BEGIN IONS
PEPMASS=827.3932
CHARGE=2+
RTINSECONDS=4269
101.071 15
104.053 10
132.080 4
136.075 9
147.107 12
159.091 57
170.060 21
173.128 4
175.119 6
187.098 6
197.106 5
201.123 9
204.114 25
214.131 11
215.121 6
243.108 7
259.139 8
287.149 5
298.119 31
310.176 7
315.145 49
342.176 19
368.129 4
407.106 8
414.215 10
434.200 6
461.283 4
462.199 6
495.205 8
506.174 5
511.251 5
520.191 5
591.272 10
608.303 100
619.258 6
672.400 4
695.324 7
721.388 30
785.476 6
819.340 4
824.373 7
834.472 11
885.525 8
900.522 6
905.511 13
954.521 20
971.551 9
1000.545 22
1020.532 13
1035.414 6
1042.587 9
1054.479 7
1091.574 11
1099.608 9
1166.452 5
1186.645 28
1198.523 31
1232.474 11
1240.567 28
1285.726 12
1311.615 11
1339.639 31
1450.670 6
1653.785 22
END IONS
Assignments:
ion	m/z
y(2)	310.176
y(4)	511.251
y(5)	608.303
y(6)	721.388
y(7)	834.472
y(8)	905.511
y(9)	1020.532
y(10)	1091.574
y(11)	1240.567
y(12)	1339.639
b(2)	315.145
b(3)	414.215
y(5)-NH3	591.272
y(13)-NH3	1450.670
b(2)-NH3	298.119
a(2)	287.149
prec	1653.785
int(C[+45.9877]ADA)	407.106
int(PSNY)	462.199
Imm-Q	101.071
Imm-Y	136.075
Imm-W	159.091
First choice: WQVC[+45.9877]ADAILPSNYK
Confidence: almost certain, 99%
Mods: methylthio (MMTS) blocking on C4
Intensity explained: 53%
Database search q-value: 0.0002
Source protein: Vitellogenin (EOD39_13742, A0A662YPA3)
Further peaks fit a co-eluting peptide: VNQIGSVMESIQAC[+45.9877]K/2 at m/z 826.89, with b(3) 342.176, y(4) 495.205, y(6) 695.324, y(9) 1054.479, y(11) 1198.523, y(12) 1311.615

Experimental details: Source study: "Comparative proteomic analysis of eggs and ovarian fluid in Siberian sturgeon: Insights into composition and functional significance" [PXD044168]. Source organism: Acipenser baerii. Comparative proteomic study of eggs and ovarian fluid collected from the same five hormonally stimulated Siberian sturgeon females in the spawning season. The aim was to characterise the protein composition of both materials and identify differentially abundant proteins and their functions. Peptides were produced with trypsin as the protease. These spectra were measured on Orbitrap Exploris 480.